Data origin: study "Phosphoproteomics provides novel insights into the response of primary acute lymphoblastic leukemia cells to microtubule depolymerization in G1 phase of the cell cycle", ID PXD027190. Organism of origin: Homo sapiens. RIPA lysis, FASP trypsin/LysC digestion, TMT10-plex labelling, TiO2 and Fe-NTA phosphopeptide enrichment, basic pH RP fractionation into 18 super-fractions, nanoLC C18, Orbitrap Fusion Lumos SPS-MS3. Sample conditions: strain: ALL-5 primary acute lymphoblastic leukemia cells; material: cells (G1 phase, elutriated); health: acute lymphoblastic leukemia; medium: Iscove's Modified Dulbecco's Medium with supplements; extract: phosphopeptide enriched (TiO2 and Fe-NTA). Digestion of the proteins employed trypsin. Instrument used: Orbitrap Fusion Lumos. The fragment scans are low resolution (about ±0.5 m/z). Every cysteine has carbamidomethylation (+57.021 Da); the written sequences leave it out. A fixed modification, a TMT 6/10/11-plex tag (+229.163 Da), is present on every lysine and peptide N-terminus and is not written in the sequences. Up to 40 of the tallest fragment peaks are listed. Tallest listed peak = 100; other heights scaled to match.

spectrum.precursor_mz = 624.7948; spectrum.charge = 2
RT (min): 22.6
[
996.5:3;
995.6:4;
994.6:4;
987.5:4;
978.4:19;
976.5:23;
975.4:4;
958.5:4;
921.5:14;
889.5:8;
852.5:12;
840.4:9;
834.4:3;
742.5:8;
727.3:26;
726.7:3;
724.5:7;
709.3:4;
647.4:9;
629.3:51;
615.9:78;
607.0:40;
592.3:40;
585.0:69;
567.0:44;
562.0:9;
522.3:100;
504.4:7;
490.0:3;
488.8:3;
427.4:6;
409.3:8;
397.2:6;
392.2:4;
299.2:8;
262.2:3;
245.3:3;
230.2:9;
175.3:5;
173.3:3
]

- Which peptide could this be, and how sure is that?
  1. S[Phospho]QSDIFSR (confident, 99%)

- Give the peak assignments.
  175.3 is y_1 | 262.2 is y_2 | 409.3 is y_3 | 522.3 is y_4 | 724.5 is y_6 | 852.5 is y_7 | 397.2 is b_1 | 727.3 is b_4 | 840.4 is b_5 | 987.5 is b_6 | 245.3 is y_2-NH3 | 392.2 is y_3-NH3 | 504.4 is y_4-H2O | 834.4 is y_7-H2O | 427.4 is b_2-H3PO4 | 629.3 is b_4-H3PO4 | 709.3 is b_4-H2O | 742.5 is b_5-H3PO4 | 889.5 is b_6-H3PO4 | 976.5 is b_7-H3PO4 | 615.9 is p-H2O^2+

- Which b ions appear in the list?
  b1, b4, b5 and b6.

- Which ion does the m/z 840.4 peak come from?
  Ion: b_5. m/z: 840.4. Corresponds to the first 5 residues (SQSDI), charge 1+.

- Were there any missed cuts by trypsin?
  No missed cleavages.